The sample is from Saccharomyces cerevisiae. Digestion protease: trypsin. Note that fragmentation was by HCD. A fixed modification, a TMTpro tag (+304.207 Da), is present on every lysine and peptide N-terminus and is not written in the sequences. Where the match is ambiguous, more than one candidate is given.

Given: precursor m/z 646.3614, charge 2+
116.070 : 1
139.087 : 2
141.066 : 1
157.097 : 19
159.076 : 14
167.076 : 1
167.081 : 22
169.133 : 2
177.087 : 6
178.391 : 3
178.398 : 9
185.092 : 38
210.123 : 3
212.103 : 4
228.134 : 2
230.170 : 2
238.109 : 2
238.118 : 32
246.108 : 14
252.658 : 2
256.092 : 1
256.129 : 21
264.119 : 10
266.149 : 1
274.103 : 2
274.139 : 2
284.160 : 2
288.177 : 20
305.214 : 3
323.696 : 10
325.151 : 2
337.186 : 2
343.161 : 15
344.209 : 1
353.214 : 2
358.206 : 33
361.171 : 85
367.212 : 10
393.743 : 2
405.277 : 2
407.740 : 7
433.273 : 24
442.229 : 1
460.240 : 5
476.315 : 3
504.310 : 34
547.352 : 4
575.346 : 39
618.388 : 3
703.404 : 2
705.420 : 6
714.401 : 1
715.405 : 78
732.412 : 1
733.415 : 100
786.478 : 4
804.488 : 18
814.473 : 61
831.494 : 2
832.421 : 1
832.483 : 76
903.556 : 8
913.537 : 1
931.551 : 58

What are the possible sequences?
QAAASVVPSAS (99%)

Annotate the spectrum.
733.415 b5; 361.171 y4; 715.405 b5-H2O; 832.483 b6; 814.473 b6-H2O; 931.551 b7; 575.346 b3; 185.092 PS internal; 504.310 b2; 238.118 PSA-H2O internal; 433.273 b1; 167.081 PS-H2O internal; 256.129 PSA internal; 157.097 PS-CO internal; 804.488 a6; 343.161 y4-H2O; 246.108 y3-H2O; 159.076 y2-H2O; 264.119 y3; 903.556 a7; 705.420 a5; 177.087 y2; 460.240 y5; 547.352 a3; 476.315 a2; 305.214 tag ion; 405.277 a1; 284.160 VPS internal; 266.149 VPS-H2O internal; 442.229 y5-H2O; 913.537 b7-H2O

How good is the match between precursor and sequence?
Using the theoretical m/z of 646.3625, one obtains an error of -1.7 ppm.